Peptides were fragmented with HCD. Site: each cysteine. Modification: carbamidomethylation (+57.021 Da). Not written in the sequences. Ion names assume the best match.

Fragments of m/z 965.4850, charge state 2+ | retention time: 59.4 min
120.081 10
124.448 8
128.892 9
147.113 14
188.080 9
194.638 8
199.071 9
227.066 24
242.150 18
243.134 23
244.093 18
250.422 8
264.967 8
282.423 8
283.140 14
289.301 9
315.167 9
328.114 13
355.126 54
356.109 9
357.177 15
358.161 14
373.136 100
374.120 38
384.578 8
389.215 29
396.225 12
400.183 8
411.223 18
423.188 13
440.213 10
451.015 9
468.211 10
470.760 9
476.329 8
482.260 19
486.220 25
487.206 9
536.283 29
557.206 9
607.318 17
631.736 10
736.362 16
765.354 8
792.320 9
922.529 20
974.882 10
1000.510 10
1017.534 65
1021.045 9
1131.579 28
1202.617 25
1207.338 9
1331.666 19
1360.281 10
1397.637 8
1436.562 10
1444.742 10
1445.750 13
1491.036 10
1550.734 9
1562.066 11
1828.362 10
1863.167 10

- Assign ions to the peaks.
  147.113 -> y1 +K | 389.215 -> y4 +GNA | 536.283 -> y5 +F | 607.318 -> y6 +A | 736.362 -> y7 +E | 1017.534 -> y10 +PAL | 1131.579 -> y11 +N | 1202.617 -> y12 +A | 1331.666 -> y13 +Q[+0.9840] | 1444.742 -> y14 +I | 373.136 -> b3 +EDQ | 486.220 -> b4 +I | 315.167 -> y3-17 | 1000.510 -> y10-17 | 227.066 -> b2-18 | 355.126 -> b3-18 | 356.109 -> b3-17 | 468.211 -> b4-18 | 242.150 -> internal-QI | 243.134 -> internal-IQ[+0.9840] | 244.093 -> internal-DQ | 283.140 -> internal-ANP | 357.177 -> internal-DQI | 396.225 -> internal-NPAL | 411.223 -> internal-PALE | 482.260 -> internal-PALEA | 120.081 -> imm. F | 1445.750 -> y14 iso1

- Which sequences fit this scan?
  EDQIIQ[+0.9840]ANPALEAFGNAK (99%)

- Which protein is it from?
  Myosin-6 (MYH6, P13533), residues 218 to 235; it is shared, with other genes numbering 1.

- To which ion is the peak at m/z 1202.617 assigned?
  Peak at m/z 1202.617, assigned y12: the last 12 residues (ANPALEAFGNAK), charge 1+.

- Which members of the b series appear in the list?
  b3 and b4.

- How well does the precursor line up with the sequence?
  +3.9 ppm, based on a calculated m/z of 965.4813.